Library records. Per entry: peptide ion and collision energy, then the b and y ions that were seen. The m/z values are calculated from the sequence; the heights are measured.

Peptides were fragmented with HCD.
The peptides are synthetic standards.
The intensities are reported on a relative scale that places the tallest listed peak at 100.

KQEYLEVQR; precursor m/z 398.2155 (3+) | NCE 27
175.119	26	y1
201.627	6	y3++
257.161	7	b2
303.178	39	y2
322.690	1	y5++
331.679	1	b5++
386.203	19	b3
402.246	86	y3
531.289	100	y4
549.267	88	b4
644.373	8	y5
662.351	24	b5
791.393	10	b6
807.436	2	y6

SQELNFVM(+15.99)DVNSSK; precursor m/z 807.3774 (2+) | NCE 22
147.113	5	y1
216.098	60	b2
234.145	11	y2
321.177	19	y3
345.140	76	b3
435.220	40	y4
458.225	39	b4
534.288	9	y5
572.267	20	b5
578.769	3	y10++
635.311	5	y11++
649.315	24	y6
699.832	20	y12++
719.336	28	b6
763.861	4	y13++
796.351	65	y7
818.404	13	b7
895.419	84	y8
965.440	7	b8
1042.487	61	y9
1080.467	6	b9
1156.530	100	y10
1179.535	12	b10
1269.614	43	y11
1293.578	5	b11
1380.610	7	b12
1398.657	41	y12
1467.642	2	b13

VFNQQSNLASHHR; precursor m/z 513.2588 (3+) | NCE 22
247.144	15	b2
304.157	1	y5++
312.178	1	y2
361.187	3	b3
461.236	7	y8++
525.265	10	y9++
536.269	4	y4
589.295	13	y10++
607.306	1	y5
646.316	100	y11++
719.850	31	y12++
818.379	1	b7

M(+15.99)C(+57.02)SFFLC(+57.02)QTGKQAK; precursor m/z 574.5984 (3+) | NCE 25
147.113	7	y1
218.150	3	y2
266.166	1	y5++
308.073	25	b2
316.690	3	y6++
346.208	2	y3
380.719	3	y7++
395.105	5	b3
460.735	27	y8++
474.303	1	y4
517.277	37	y9++
531.325	11	y5
542.174	3	b4
590.811	38	y10++
632.373	14	y6
664.345	36	y11++
689.242	8	b5
707.861	100	y12++
752.823	2	b12++
760.431	10	y7
787.876	29	y13++
802.326	6	b6
920.462	9	y8
962.357	1	b7
1033.546	2	y9

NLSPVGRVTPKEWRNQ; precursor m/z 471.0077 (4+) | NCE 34
147.076	40	y1
228.134	25	b2
261.119	3	y2
315.166	4	b3
417.220	14	y3
430.722	6	y6++
457.581	39	y11+++
479.249	23	y7++
490.604	14	y12+++
522.955	100	y13+++
529.773	4	y8++
551.966	49	y14+++
579.307	7	y9++
603.300	66	y4
685.868	41	y11++
732.342	68	y5
735.402	53	y12++
783.929	27	y13++
827.445	5	y14++
860.437	13	y6
957.490	16	y7
1058.538	2	y8

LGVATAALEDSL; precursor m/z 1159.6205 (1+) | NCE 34
132.102	7	y1
171.113	26	b2
219.134	24	y2
270.181	85	b3
334.161	15	y3
341.218	87	b4
442.266	40	b5
463.203	15	y4
513.303	82	b6
576.288	13	y5
584.340	100	b7
647.325	4	y6
697.424	15	b8
718.362	3	y7
819.409	2	y8
826.467	6	b9
941.494	3	b10

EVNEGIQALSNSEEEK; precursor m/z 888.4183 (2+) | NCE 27
147.113	8	y1
229.118	13	b2
276.155	12	y2
343.161	21	b3
405.198	11	y3
472.204	14	b4
529.225	23	b5
534.241	9	y4
567.767	2	y10++
621.273	20	y5
624.309	19	y11++
642.309	22	b6
652.820	1	y12++
717.341	4	y13++
735.316	26	y6
770.368	8	b7
774.363	14	y14++
822.348	100	y7
823.897	1	y15++
841.405	14	b8
935.432	63	y8
954.489	7	b9
1006.469	85	y9
1041.521	2	b10
1134.527	98	y10
1155.564	1	b11
1242.596	1	b12
1247.611	18	y11
1304.633	52	y12
1371.639	1	b13
1433.675	12	y13
1500.681	1	b14
1547.718	9	y14
1629.724	1	b15

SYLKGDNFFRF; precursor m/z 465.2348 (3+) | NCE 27
166.086	5	y1
235.132	1	y3++
251.103	21	b2
308.666	6	y4++
322.187	14	y2
364.187	3	b3
469.256	63	y3
492.282	1	b4
515.759	47	y8++
572.301	100	y9++
614.809	1	b10++
616.324	23	y4
653.833	20	y10++
664.330	8	b6
730.367	9	y5
778.373	19	b7
845.394	4	y6
902.416	61	y7
1030.510	5	y8

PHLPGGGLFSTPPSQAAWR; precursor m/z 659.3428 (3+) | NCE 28
175.119	5	y1
235.119	14	b2
348.203	4	b3
365.206	4	b8++
408.212	6	y7++
438.740	4	b9++
456.738	100	y8++
482.256	6	b10++
503.272	2	y4
507.262	4	y9++
559.299	2	b6
616.320	9	b7
631.331	7	y5
718.363	4	y6
729.404	22	b8
815.416	22	y7
876.473	10	b9
912.469	60	y8
963.505	3	b10
1013.516	4	y9
1064.552	14	b11
1100.548	4	y10

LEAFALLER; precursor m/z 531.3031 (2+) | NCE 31
175.119	5	y1
243.134	61	b2
304.162	4	y2
314.171	22	b3
374.721	2	y6++
410.240	1	y7++
417.246	11	y3
461.239	1	b4
530.330	20	y4
532.277	3	b5
601.367	37	y5
645.361	1	b6
748.435	32	y6
819.472	100	y7
948.515	17	y8

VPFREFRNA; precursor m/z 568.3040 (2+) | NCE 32
197.128	21	b2
204.098	16	y2
360.199	9	y3
396.709	11	y6++
466.759	100	b7++
470.243	16	y7++
500.298	20	b4
507.267	97	y4
518.770	74	y8++
523.780	77	b8++
629.341	58	b5
636.310	40	y5
776.409	16	b6
792.411	6	y6
939.480	7	y7